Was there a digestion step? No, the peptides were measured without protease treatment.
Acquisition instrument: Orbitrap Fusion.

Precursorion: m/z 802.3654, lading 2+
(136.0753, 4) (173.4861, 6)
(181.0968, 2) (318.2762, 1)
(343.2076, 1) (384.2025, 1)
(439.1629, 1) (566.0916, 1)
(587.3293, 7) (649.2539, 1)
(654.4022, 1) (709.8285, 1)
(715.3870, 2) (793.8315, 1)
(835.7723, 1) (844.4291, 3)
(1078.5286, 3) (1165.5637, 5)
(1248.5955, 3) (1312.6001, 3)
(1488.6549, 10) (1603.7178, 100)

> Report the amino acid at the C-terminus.
Proline, written P.

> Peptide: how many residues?
The peptide is 13 residues long.

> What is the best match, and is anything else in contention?
YQM(+15.99)SSFEQPFRAP (confidence 99%)

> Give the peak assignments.
136.08 -> Imm-Y, 343.21 -> y3, 439.16 -> b3, 587.33 -> y5, 715.39 -> y6, 844.43 -> y7, 1078.53 -> y9, 1165.56 -> y10, 1248.60 -> y11-64, 1312.60 -> y11, 1488.65 -> b12, 1603.72 -> parent

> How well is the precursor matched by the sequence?
Theory gives m/z 802.3641; the error is then +1.6 ppm.